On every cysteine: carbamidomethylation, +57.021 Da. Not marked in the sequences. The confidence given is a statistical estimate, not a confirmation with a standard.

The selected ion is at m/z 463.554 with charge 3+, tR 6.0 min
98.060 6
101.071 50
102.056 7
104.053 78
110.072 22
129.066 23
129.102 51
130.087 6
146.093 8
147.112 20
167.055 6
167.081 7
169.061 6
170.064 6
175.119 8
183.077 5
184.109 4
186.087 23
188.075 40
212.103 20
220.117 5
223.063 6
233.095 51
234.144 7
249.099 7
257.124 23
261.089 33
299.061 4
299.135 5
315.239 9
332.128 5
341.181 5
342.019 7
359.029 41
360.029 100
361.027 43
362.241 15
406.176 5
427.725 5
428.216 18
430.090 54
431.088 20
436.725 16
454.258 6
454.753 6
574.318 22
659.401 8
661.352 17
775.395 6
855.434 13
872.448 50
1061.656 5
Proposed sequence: MEAGQPNSPDKSK (99%)
Formula: C56H93N17O22S
Monoisotopic mass: 1387.6402 Da
Explained intensity: 48%
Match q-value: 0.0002
Taxon: Myxococcus xanthus
Residues the ladder does not order: M1-E2, G4-Q5, P9-D10
Annotation: [(101.071, "immonium Q"), (102.056, "immonium E"), (104.053, "immonium M"), (129.102, "y1-H2O+"), (130.087, "y1-NH3+"), (147.112, "y1+"), (233.095, "a2+"), (234.144, "y2+"), (257.124, "int AGQ"), (261.089, "b2+"), (299.135, "int PNS"), (332.128, "b3+"), (341.181, "int PDK"), (362.241, "y3+"), (427.725, "y8-H2O++"), (428.216, "y8-NH3++"), (436.725, "y8++"), (574.318, "y5+"), (661.352, "y6+"), (775.395, "y7+"), (872.448, "y8+")]

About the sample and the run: Organism: Myxococcus xanthus DK 1622. Recorded for this sample: strain: DK1622 derivative. The sample was digested using trypsin. The spectra were recorded on Q Exactive.